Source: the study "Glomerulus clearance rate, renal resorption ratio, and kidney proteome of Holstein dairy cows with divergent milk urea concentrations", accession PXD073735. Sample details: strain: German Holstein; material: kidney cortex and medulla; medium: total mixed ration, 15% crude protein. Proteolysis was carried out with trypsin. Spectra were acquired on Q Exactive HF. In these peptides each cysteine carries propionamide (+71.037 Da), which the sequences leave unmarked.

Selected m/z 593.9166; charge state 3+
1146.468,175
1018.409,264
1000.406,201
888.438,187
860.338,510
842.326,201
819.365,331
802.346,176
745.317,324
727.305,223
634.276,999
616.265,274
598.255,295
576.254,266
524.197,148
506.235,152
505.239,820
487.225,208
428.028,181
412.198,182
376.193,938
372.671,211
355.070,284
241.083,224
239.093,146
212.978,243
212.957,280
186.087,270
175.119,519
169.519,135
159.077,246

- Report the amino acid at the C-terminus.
  Arginine [R].

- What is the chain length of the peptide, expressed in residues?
  The peptide has 17 residues.

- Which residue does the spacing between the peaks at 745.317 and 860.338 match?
  The observed gap, 115.021, agrees with the residue mass of aspartate (D), 115.027.

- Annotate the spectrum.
  a2 (159.08), y1 (175.12), int(GQ) (186.09), y7-H2O(2+) (372.67), y4 (376.19), b4-H2O (412.20), b5 (487.23), y5 (505.24), b6-H2O (598.26), b6 (616.27), y6 (634.28), b7-H2O (727.31), b7 (745.32), y8-NH3 (802.35), y8 (819.37), b8-H2O (842.33), b8 (860.34), b10-H2O (1000.41), b10 (1018.41), b11 (1146.47)

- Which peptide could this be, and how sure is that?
  EGSRGEEDTGQEEGGSR
Match confidence: 99%

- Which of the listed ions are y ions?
  y1, y4, y5, y6 and y8.

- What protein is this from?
  E3 ubiquitin-protein ligase HUWE1 (HUWE1, A0AAA9SGA6), residues 1345 to 1361.